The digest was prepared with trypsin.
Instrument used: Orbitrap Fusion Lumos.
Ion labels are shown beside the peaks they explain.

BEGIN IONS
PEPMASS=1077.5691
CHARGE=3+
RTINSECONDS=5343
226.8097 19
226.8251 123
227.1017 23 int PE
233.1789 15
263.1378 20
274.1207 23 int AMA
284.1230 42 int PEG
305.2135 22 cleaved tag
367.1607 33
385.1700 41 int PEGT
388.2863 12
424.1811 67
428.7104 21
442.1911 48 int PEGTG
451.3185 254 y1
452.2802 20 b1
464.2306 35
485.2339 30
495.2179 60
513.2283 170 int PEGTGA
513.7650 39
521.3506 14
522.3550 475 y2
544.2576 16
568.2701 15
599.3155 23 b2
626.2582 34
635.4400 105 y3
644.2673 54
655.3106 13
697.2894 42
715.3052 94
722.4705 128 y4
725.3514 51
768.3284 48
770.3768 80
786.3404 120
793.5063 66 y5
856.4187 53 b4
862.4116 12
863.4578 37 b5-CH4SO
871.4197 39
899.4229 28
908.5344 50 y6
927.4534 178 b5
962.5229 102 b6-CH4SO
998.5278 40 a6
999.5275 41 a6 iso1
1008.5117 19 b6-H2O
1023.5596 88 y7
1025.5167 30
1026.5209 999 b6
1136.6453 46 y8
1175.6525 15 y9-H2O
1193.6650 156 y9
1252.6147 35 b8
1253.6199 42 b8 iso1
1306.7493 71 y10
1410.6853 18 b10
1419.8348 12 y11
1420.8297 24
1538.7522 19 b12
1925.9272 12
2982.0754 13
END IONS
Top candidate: (+304.21)-FM(+15.99)QEAVPEGTGAMAAIIGLDDASIAK(+304.21) (99%)
PTMs: a TMTpro tag on the N-terminus, oxidation on M2 and a TMTpro tag on K26
Molecular formula: C129[13C]14H234N30[15N]4O45S2
Mass error: -0.2 ppm
Explained intensity: 74%
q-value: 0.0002